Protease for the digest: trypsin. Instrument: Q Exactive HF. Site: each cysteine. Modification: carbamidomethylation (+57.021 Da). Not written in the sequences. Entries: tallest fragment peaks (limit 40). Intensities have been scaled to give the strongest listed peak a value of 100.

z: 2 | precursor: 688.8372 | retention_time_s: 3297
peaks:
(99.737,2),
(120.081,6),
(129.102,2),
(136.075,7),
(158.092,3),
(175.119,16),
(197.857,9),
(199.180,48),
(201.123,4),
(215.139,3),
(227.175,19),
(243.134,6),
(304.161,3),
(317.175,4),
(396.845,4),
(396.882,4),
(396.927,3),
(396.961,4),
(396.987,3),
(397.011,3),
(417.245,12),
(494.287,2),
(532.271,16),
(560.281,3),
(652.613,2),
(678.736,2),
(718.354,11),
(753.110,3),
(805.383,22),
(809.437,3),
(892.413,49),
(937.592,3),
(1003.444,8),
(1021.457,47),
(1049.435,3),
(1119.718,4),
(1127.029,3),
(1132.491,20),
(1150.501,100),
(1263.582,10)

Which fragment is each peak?
158.092 -> y1-17 | 175.119 -> y1 | 199.180 -> a2 | 215.139 -> int(LE-28) | 227.175 -> b2 | 243.134 -> int(LE) | 304.161 -> y2 | 417.245 -> y3 | 532.271 -> y4 | 718.354 -> y5 | 805.383 -> y6 | 892.413 -> y7 | 1003.444 -> y8-18 | 1021.457 -> y8 | 1132.491 -> y9-18 | 1150.501 -> y9 | 1263.582 -> y10

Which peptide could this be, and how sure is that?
{"LLEESSWDLER": "99%"}

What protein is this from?
Fas-associated factor-related (G4V6D7), residues 39 to 49.

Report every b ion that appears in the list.
b2.

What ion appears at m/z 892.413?
It is y7 at m/z 892.413: the last 7 residues (SSWDLER), charge 1+.

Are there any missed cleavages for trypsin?
None present.